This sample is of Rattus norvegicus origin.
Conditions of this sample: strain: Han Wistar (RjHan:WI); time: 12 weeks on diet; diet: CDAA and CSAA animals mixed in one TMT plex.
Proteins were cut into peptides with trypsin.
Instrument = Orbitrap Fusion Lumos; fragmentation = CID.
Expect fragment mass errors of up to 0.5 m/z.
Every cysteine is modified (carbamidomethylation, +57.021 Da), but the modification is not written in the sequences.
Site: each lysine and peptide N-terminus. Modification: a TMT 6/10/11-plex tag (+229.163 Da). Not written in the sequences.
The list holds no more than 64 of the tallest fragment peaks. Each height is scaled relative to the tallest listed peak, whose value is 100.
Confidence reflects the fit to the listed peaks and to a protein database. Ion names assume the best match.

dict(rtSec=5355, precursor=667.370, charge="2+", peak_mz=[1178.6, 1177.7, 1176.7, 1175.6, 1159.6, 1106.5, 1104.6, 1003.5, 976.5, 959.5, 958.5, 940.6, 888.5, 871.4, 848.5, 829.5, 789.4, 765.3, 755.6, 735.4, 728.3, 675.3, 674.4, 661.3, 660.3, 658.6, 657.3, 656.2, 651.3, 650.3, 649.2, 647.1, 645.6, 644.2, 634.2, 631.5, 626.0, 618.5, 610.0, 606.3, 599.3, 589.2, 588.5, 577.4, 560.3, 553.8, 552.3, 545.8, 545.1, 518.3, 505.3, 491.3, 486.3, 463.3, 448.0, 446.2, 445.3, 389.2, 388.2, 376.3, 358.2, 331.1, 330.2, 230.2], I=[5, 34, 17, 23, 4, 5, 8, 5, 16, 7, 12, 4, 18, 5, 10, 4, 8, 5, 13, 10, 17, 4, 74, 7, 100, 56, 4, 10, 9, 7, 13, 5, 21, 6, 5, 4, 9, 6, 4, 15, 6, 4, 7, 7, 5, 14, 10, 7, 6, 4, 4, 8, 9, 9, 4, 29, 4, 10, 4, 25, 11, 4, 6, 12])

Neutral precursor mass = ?
Computed: 1332.725 Da. Method: (m/z − 1.00728) × 2.

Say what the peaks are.
m/z 331.1: b1
m/z 358.2: y1-H2O
m/z 376.3: y1
m/z 445.3: y2-H2O
m/z 446.2: b2
m/z 463.3: y2
m/z 560.3: y3-NH3
m/z 577.4: y3
m/z 658.6: p-H2O^2
m/z 660.3: b4
m/z 661.3: b4 isotope
m/z 674.4: y4
m/z 675.3: y4 isotope
m/z 789.4: y5
m/z 871.4: b6
m/z 888.5: y6
m/z 940.6: b7-H2O
m/z 958.5: b7
m/z 959.5: b7 isotope
m/z 1003.5: y7

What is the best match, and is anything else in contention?
TDVDPNSK
P(correct): 99%
Could also be: none in contention

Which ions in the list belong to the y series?
y1, y2, y3, y4, y5, y6 and y7.

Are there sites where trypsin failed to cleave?
Zero missed sites.

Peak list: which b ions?
b1, b2, b4, b6 and b7.

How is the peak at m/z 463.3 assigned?
mz=463.3; ion=y2; description=the last 2 residues (SK), charge 1+